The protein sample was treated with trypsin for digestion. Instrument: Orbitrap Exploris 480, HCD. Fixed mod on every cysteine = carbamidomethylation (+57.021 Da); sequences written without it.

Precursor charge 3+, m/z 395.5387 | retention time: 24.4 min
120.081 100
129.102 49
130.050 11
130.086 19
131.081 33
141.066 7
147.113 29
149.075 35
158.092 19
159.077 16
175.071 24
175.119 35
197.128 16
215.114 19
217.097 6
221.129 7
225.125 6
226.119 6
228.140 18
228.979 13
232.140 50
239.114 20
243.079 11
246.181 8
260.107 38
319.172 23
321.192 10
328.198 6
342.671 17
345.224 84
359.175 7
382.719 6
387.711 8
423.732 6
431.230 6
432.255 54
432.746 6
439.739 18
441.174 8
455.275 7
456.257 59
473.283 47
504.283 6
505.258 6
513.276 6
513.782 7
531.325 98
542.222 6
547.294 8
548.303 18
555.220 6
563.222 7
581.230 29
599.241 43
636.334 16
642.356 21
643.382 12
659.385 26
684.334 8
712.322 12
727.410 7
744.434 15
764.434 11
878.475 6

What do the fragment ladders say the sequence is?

For the precursor at m/z 395.5387 in charge state 3+, the neutral mass is 1183.594 Da.

In the y series, reading runs from the C-terminus and begins at water plus a proton (19.018):
y1 175.119: +156.101 = R
y2 232.140: +57.021 = G
y3 345.224: +113.084 = L/I
y4 473.283: +128.059 = Q
y6 643.382: +170.099 = possibly A + V, or G + L/I (order not shown)
y7 744.434: +101.052 = T
MH+ minus the last y ion: 440.17 = a stretch of undetermined residues

Take a proton (1.007) as the start and read the b series from the N-terminus:
b? 441.174: +440.167 = a stretch of undetermined residues
b? 542.222: +101.048 = T
b? 599.241: +57.019 = G
b? 712.322: +113.081 = L/I

From these steps alone: <gap 440.167>TGLQLGR. Any L could be I.

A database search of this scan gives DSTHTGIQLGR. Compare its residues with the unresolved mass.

DSTH accounts for the 440.167 gap (calc. 440.166).
Calculated mass 1183.595 Da; observed 1183.594 Da.

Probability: 0.99
Ions assigned: 175.119 -> y1 | 232.140 -> y2 | 345.224 -> y3 | 473.283 -> y4 | 643.382 -> y6 | 744.434 -> y7 | 441.174 -> b4 | 542.222 -> b5 | 599.241 -> b6 | 712.322 -> b7 | 158.092 -> y1-NH3 | 215.114 -> y2-NH3 | 328.198 -> y3-NH3 | 455.275 -> y4-H2O | 456.257 -> y4-NH3 | 727.410 -> y7-NH3 | 581.230 -> b6-H2O | 175.071 -> a2 | 684.334 -> a7